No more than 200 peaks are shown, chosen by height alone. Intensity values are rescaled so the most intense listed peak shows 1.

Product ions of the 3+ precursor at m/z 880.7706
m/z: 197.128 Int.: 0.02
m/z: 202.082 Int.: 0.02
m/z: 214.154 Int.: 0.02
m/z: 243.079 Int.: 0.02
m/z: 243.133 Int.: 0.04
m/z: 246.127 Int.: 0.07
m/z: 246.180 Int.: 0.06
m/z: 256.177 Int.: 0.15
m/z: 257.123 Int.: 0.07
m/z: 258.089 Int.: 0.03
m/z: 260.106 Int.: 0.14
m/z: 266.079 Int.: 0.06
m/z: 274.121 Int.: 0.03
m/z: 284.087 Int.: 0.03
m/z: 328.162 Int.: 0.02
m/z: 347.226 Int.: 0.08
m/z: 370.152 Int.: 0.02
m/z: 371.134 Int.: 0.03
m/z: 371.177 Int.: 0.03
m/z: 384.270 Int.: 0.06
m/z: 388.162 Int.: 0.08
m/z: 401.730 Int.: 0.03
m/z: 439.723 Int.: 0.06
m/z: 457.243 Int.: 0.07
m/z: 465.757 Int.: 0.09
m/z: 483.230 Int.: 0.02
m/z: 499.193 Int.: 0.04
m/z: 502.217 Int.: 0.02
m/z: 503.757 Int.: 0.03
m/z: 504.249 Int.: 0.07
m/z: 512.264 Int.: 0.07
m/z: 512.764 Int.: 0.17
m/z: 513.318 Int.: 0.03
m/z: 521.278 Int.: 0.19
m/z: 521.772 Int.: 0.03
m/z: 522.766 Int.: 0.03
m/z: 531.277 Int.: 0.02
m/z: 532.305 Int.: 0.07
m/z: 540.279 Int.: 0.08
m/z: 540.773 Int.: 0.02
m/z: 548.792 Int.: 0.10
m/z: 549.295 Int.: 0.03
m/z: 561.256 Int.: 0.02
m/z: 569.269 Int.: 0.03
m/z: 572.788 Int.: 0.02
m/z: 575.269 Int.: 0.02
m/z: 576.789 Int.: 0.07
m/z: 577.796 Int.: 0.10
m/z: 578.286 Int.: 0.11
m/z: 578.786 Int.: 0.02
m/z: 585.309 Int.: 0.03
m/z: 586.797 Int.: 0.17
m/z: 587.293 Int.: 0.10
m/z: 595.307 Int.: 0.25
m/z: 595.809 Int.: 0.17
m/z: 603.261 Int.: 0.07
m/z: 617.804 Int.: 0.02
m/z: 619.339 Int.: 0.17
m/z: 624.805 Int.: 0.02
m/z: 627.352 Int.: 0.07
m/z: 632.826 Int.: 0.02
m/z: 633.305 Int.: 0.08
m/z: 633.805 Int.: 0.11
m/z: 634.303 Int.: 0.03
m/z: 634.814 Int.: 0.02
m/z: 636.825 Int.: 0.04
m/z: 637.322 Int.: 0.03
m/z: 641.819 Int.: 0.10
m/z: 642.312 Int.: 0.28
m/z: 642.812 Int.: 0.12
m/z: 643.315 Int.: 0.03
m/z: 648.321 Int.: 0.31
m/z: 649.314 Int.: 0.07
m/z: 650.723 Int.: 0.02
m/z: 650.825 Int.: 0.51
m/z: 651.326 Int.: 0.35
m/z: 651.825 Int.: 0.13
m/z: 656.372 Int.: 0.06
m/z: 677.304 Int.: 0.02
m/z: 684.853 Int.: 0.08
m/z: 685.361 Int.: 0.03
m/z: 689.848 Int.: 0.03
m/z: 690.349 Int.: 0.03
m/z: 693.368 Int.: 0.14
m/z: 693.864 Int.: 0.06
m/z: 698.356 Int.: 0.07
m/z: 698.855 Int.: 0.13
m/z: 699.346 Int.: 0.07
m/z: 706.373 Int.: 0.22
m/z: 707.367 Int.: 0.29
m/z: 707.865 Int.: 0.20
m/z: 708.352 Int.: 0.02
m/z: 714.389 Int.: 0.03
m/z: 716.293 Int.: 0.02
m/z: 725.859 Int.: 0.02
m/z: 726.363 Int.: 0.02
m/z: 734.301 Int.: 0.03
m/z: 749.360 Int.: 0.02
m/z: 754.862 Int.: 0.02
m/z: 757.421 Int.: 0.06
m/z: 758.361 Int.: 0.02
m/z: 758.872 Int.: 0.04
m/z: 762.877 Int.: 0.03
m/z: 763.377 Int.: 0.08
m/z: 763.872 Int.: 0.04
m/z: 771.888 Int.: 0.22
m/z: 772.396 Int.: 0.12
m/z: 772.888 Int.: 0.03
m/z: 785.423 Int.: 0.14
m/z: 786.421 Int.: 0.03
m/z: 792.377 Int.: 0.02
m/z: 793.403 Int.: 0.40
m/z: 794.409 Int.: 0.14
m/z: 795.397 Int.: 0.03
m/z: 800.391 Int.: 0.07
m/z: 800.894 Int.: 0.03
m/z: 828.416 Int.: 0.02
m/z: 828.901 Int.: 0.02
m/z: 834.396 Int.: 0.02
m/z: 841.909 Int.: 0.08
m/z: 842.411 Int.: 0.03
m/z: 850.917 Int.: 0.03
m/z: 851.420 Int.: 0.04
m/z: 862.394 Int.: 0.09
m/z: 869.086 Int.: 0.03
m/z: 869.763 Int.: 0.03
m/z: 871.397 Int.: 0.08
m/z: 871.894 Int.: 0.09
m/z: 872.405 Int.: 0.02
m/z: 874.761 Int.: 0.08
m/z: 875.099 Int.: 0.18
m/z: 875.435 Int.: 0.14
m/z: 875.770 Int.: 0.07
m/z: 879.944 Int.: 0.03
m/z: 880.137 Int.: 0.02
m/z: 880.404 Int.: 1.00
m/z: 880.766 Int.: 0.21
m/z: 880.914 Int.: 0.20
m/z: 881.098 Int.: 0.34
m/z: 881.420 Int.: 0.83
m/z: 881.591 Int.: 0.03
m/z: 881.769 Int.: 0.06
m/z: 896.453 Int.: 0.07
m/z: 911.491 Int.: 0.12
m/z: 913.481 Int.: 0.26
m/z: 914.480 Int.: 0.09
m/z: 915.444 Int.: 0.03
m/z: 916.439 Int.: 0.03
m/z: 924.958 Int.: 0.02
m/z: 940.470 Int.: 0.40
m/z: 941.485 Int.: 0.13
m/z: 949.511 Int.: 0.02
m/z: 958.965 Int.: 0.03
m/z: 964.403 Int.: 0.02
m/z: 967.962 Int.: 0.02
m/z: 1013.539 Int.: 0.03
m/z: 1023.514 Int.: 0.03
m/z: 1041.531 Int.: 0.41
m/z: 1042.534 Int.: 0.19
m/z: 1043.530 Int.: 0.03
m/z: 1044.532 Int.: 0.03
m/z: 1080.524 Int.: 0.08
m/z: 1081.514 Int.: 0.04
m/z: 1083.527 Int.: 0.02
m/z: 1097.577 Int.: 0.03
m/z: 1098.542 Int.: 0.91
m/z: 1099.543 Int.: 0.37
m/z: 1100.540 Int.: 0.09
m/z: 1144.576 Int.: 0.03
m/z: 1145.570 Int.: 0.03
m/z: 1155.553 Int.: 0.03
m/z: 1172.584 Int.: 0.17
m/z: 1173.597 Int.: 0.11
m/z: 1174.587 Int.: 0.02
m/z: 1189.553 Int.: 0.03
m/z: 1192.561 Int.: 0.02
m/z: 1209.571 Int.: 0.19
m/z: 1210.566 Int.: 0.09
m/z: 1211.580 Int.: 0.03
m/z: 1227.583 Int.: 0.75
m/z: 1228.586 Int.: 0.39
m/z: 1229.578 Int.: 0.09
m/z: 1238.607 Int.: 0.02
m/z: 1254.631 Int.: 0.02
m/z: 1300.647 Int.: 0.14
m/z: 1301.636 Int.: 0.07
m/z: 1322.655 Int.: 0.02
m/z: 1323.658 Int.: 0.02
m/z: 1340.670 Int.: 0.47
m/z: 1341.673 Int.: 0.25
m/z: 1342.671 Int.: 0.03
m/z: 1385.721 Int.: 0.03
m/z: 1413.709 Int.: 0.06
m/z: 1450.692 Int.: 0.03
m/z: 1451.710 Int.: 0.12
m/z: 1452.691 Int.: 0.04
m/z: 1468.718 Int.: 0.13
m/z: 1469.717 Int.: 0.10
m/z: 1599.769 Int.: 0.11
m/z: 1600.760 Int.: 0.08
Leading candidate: no confident match

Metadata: The sample derives from Nematostella vectensis. The peptides result from digestion with trypsin. Measured on Q Exactive (HCD).